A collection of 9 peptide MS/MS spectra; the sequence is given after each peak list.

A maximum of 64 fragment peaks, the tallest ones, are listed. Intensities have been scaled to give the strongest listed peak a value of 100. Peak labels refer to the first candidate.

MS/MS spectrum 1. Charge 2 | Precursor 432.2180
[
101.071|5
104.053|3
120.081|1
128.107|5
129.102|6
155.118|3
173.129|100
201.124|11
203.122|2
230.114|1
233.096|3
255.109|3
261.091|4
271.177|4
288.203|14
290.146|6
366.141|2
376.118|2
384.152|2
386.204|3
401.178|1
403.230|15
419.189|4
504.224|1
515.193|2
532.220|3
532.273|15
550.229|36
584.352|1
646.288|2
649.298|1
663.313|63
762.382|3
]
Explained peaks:
288.20: y2 +RL
403.23: y3 +D
532.27: y4 +E
663.31: y5 +M
762.38: y6 +V
201.12: b2 +TV
271.18: y2-NH3
386.20: y3-NH3
646.29: y5-NH3
173.13: a2
233.10: int. ME-CO
261.09: int. ME
376.12: int. MED
401.18: int. EDR
532.22: int. MEDR
104.05: M immonium
First choice: TVMEDRL (0.99)
Modifications: none
Theoretical neutral mass: 862.4219 Da
Share of listed intensity explained: 75%
From protein: Synaptonemal complex protein 4 (syp-4, Q9N5K3)

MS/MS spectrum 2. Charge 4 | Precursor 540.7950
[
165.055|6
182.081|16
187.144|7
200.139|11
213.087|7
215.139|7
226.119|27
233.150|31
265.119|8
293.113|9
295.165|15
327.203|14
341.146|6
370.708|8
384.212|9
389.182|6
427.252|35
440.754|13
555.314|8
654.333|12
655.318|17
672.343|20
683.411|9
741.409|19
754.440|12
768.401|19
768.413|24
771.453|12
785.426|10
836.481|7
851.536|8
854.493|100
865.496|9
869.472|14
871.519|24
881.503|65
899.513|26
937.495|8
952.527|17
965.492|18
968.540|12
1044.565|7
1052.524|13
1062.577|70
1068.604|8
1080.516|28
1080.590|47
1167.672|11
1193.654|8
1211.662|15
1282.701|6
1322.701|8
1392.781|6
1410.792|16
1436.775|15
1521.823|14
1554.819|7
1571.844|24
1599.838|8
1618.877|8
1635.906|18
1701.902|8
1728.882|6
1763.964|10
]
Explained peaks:
233.15: y2 +TL
200.14: b2 +KA
754.44: b7
1068.60: b10 +KAD
1167.67: b11 +V
1410.79: b13 +KD
1635.91: b15 +PQ
215.14: y2-H2O
1392.78: b13-H2O
1618.88: b15-NH3
First choice: KAPTKVEKADVKDPQYETL (0.90)
Modifications: none
Theoretical neutral mass: 2159.1474 Da
Share of listed intensity explained: 12%

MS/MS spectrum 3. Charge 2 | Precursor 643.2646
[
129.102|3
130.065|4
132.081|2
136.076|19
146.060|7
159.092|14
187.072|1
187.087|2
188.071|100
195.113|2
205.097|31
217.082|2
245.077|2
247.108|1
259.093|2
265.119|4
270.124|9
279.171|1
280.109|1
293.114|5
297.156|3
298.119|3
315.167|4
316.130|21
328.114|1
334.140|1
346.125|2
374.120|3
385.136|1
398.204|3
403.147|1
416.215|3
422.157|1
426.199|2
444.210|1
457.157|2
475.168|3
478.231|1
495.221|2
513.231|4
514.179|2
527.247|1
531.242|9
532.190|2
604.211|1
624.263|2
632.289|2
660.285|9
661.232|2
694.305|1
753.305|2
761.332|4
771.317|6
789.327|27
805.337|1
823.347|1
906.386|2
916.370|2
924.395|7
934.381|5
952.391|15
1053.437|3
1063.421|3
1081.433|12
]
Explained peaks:
205.10: y1 +W
334.14: y2 +E
315.17: b3 +KGE
416.22: b4 +T
531.24: b5 +D
660.29: b6 +E
789.33: b7 +E
952.39: b8 +Y
1081.43: b9 +E
187.09: y1-H2O
316.13: y2-H2O
297.16: b3-H2O
398.20: b4-H2O
513.23: b5-H2O
771.32: b7-H2O
934.38: b8-H2O
1063.42: b9-H2O
632.29: a6
761.33: a7
924.40: a8
1053.44: a9
187.07: int. GE
217.08: int. TD
245.08: int. DE
259.09: int. EE
265.12: int. EY-CO
293.11: int. EY
328.11: int. ETD-H2O
346.13: int. ETD
374.12: int. DEE
403.15: int. GETD
422.16: int. EEY
475.17: int. ETDE
136.08: Y immonium
159.09: W immonium
First choice: KGETDEEYEW (0.99)
Modifications: none
Theoretical neutral mass: 1284.5146 Da
Share of listed intensity explained: 60%
From protein: Adenosylhomocysteinase (ahcy-1, P27604)

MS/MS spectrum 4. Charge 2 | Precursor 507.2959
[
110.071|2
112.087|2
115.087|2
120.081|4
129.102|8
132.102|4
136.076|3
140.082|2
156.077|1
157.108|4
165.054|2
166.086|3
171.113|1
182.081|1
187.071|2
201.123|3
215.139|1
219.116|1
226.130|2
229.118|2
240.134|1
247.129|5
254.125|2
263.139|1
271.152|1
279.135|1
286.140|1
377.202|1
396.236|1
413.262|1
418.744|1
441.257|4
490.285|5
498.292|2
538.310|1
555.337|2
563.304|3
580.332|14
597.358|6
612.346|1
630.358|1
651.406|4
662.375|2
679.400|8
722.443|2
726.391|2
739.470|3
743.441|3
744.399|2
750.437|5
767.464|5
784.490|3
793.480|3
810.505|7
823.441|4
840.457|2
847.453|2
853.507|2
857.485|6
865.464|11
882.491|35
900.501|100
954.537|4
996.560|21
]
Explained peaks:
132.10: y1 +L
247.13: y2 +D
743.44: y7
857.49: y8 +N
271.15: b2 +RN
441.26: b4 +GI
597.36: b5 +R
767.46: b7 +VA
882.49: b8 +D
229.12: y2-H2O
840.46: y8-NH3
254.13: b2-NH3
580.33: b5-NH3
679.40: b6-NH3
750.44: b7-NH3
865.46: b8-NH3
413.26: a4
739.47: a7
498.29: p-H2O++
286.14: int. VAD
112.09: R-NH3 immonium
First choice: RNGIRVADL (0.99)
Modifications: none
Theoretical neutral mass: 1012.5778 Da
Share of listed intensity explained: 35%
From protein: Adenylosuccinate synthetase (adss-1, P91134)

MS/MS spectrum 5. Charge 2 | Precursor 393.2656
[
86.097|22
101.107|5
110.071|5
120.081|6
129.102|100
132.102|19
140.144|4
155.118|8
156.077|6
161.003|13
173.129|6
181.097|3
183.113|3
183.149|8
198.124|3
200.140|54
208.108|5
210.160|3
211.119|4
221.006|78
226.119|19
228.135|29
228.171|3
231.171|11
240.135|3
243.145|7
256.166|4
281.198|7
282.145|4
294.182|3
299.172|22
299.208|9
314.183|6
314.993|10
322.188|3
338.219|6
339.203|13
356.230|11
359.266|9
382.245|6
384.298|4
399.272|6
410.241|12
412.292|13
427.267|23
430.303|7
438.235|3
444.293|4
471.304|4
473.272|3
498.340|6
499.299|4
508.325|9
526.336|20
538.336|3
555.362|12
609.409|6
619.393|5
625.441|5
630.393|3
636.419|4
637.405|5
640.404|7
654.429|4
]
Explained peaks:
132.10: y1 +L
231.17: y2 +V
359.27: y3 +K
430.30: y4 +A
243.15: b2 +KN
356.23: b3 +I
427.27: b4 +A
555.36: b5 +K
654.43: b6 +V
412.29: y4-H2O
640.40: y6-NH3
226.12: b2-NH3
338.22: b3-H2O
339.20: b3-NH3
410.24: b4-NH3
538.34: b5-NH3
636.42: b6-H2O
637.41: b6-NH3
101.11: a1
399.27: a4
299.17: int. NIA
299.21: int. AKV
86.10: L/I immonium
First choice: KNIAKVL (0.99)
Modifications: none
Theoretical neutral mass: 784.5171 Da
Share of listed intensity explained: 35%
From protein: Pyruvate kinase (pyk-1, B7WNA0)

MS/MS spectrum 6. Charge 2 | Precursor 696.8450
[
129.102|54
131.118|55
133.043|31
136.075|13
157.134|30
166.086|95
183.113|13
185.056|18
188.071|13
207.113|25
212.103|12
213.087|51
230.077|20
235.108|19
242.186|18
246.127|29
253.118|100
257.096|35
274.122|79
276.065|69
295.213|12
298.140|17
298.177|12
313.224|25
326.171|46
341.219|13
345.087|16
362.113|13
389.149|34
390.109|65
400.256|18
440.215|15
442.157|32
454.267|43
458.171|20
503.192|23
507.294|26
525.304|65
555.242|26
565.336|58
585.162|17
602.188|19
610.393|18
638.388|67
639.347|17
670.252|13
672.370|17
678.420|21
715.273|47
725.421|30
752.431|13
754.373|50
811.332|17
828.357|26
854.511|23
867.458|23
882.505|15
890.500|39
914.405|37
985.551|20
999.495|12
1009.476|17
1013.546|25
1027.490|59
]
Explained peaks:
166.09: y1 +F
253.12: y2 +S
565.34: y5 +KAI
678.42: y6 +I
890.50: y8 +PD
274.12: b2 +IC[Carbamidomethyl]
389.15: b3 +D
503.19: b4 +N
715.27: b6 +PD
828.36: b7 +I
1027.49: b9 +KA
235.11: y2-H2O
811.33: b7-NH3
1009.48: b9-H2O
246.13: a2
999.50: a9
313.22: int. IKA
326.17: int. PDI
390.11: int. C[Carbamidomethyl]DN
400.26: int. KAIS
440.22: int. NPDI
442.16: int. DNPD
454.27: int. PDIK
525.30: int. PDIKA
638.39: int. PDIKAI
133.04: C(cam) immonium
First choice: IC[Carbamidomethyl]DNPDIKAISF (0.99)
Modifications: carbamidomethylation on C2
Theoretical neutral mass: 1391.6755 Da
Share of listed intensity explained: 54%
From protein: Probable methylmalonate-semialdehyde/malonate-semialdehyde dehydrogenase [acylating], mitochondrial (alh-8, P52713)

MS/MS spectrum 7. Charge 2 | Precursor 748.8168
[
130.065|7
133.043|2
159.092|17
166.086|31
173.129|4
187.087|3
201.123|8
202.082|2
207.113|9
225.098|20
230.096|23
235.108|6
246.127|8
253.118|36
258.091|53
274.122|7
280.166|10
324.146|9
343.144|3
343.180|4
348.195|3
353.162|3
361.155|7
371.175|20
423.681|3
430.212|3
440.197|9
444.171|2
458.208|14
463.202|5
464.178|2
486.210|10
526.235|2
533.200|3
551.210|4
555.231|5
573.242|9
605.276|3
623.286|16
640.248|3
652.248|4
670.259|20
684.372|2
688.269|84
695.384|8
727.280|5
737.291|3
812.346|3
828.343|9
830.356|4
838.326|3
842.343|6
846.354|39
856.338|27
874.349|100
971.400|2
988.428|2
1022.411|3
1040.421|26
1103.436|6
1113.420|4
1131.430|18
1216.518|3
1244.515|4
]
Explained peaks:
166.09: y1 +F
253.12: y2 +S
526.24: y4 +C[Carbamidomethyl]L
623.29: y5 +P
225.10: b2 +HS
486.21: b4 +FN
573.24: b5 +S
688.27: b6 +D
874.35: b7 +W
971.40: b8 +P
1131.43: b9 +C[Carbamidomethyl]
1244.52: b10 +L
235.11: y2-H2O
348.20: y3-H2O
605.28: y5-H2O
555.23: b5-H2O
670.26: b6-H2O
856.34: b7-H2O
1113.42: b9-H2O
846.35: a7
1103.44: a9
1216.52: a10
173.13: int. LS-CO
201.12: int. LS
202.08: int. NS
230.10: int. PC[Carbamidomethyl]-CO
246.13: int. C[Carbamidomethyl]L-CO
258.09: int. PC[Carbamidomethyl]
274.12: int. C[Carbamidomethyl]L
343.14: int. C[Carbamidomethyl]LS-H2O
361.16: int. C[Carbamidomethyl]LS
371.18: int. PC[Carbamidomethyl]L
444.17: int. WPC[Carbamidomethyl]
458.21: int. PC[Carbamidomethyl]LS
464.18: int. FNSD
133.04: C(cam) immonium
159.09: W immonium
First choice: HSFNSDWPC[Carbamidomethyl]LSF (0.99)
Modifications: carbamidomethylation on C9
Theoretical neutral mass: 1495.6190 Da
Share of listed intensity explained: 80%
From protein: Glutamate-rich WD repeat-containing protein 1 (grwd-1, Q9N393)

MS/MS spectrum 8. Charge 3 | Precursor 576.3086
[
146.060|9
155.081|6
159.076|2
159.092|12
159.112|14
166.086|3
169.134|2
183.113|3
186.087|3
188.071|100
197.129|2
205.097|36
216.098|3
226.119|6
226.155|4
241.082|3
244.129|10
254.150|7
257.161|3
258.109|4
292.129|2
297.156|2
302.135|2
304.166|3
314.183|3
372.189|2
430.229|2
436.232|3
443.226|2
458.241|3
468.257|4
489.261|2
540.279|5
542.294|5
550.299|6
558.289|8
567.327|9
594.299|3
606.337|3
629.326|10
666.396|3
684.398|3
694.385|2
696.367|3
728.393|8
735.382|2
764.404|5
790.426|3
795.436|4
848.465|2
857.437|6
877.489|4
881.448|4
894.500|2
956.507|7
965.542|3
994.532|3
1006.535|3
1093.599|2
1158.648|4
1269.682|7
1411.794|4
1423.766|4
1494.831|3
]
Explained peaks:
205.10: y1 +W
304.17: y2 +V
458.24: y4 +PG
302.14: b3 +SVD
430.23: b4 +K
558.29: b5 +Q
629.33: b6 +A
728.39: b7 +V
857.44: b8 +E
956.51: b9 +V
1269.68: b12 +KGQ
1423.77: b14 +PG
540.28: b5-H2O
159.11: a2
254.15: int. PGV
314.18: int. KGQ
372.19: int. DKQ
443.23: int. DKQA
159.09: W immonium
First choice: SVDKQAVEVKGQPGVW (0.99)
Modifications: none
Theoretical neutral mass: 1725.9050 Da
Share of listed intensity explained: 35%
From protein: Long-chain-fatty-acid--CoA ligase (acs-5, Q9XWD1)

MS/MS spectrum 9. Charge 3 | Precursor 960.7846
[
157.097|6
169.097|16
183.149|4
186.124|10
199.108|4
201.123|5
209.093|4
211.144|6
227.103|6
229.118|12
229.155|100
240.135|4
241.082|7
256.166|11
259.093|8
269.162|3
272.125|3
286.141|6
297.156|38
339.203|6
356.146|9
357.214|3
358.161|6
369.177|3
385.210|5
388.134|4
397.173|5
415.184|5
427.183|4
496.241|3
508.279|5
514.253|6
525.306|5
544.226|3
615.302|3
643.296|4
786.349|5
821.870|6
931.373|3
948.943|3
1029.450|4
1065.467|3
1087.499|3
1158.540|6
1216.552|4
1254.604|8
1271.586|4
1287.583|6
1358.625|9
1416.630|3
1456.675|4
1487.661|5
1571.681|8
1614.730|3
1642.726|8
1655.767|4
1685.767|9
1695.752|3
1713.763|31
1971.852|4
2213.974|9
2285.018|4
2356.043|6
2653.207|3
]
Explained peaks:
229.16: y2 +PL
357.21: y3 +Q
525.31: y5 +PA
157.10: b2 +GV
256.17: b3 +V
385.21: b4 +E
514.25: b5 +E
643.30: b6 +E
948.94: b17++
2213.97: b20 +SDD
2285.02: b21 +A
2356.04: b22 +A
211.14: y2-H2O
339.20: y3-H2O
508.28: y5-NH3
496.24: b5-H2O
615.30: a6
240.14: int. AAP
297.16: int. PAQ
356.15: int. EEP
358.16: int. VEE
388.13: int. EEE
427.18: int. PEEA
First choice: GVVEEEPEEAEKVREADSDDAAPAQPL (0.90)
Modifications: none
Theoretical neutral mass: 2879.3309 Da
Share of listed intensity explained: 50%
From protein: PAT complex subunit CCDC47 (ccdc-47, Q23382)

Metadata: The sample was taken from Caenorhabditis elegans. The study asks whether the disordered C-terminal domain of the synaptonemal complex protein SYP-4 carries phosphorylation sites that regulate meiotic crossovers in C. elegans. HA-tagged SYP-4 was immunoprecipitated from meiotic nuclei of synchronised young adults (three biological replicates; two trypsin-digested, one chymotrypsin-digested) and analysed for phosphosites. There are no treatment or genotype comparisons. Enzyme: chymotrypsin.